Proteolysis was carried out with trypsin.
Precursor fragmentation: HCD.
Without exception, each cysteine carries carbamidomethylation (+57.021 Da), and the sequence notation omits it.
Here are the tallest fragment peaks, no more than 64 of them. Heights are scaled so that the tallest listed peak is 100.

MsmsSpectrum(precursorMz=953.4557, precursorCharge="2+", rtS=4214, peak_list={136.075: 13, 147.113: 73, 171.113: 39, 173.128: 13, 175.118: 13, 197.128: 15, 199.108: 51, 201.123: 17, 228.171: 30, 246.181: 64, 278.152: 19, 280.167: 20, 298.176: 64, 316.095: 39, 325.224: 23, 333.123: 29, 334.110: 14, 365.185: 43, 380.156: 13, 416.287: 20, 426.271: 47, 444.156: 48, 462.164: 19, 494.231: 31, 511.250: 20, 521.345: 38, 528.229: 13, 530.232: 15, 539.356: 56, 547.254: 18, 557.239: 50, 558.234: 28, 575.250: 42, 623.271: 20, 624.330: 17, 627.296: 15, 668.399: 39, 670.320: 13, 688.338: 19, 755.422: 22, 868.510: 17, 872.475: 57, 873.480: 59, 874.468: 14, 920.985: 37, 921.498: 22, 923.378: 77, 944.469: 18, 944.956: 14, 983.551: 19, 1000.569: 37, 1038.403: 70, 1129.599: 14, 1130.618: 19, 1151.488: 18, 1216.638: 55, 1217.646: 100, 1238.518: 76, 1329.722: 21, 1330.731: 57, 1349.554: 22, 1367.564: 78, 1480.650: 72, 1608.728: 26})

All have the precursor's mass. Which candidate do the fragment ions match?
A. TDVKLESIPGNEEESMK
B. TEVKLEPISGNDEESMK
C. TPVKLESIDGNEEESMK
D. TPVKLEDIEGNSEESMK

Option C, TPVKLESIDGNEEESMK. How many b and y ions does each candidate match? 7 for A, 5 for B, 20 for C and 14 for D.

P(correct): 90%
Fragment annotation: y1 at 147.11 | a2 at 171.11 | int. SI-CO at 173.13 | int. PV at 197.13 | b2 at 199.11 | int. SI at 201.12 | int. VK at 228.17 | y2 at 278.15 | b3-H2O at 280.17 | b3 at 298.18 | int. PVK at 325.22 | y3 at 365.19 | b4 at 426.27 | y4 at 494.23 | b5-H2O at 521.35 | b5 at 539.36 | y5 at 623.27 | b6 at 668.40 | b7 at 755.42 | b8 at 868.51 | y8 at 923.38 | b9 at 983.55 | y9 at 1038.40 | y10 at 1151.49 | y11 at 1238.52 | y12-H2O at 1349.55 | y12 at 1367.56 | y13 at 1480.65 | y14 at 1608.73
Another precursor seems to contribute: EGM(ox)QLISEKPETEAVVK (2+), giving y2 at 246.18 | y4 at 416.29 | b4 at 462.16 | b5 at 575.25 | b6 at 688.34 | y8 at 872.48 | y9 at 1000.57 | y11 at 1216.64 | y12 at 1329.72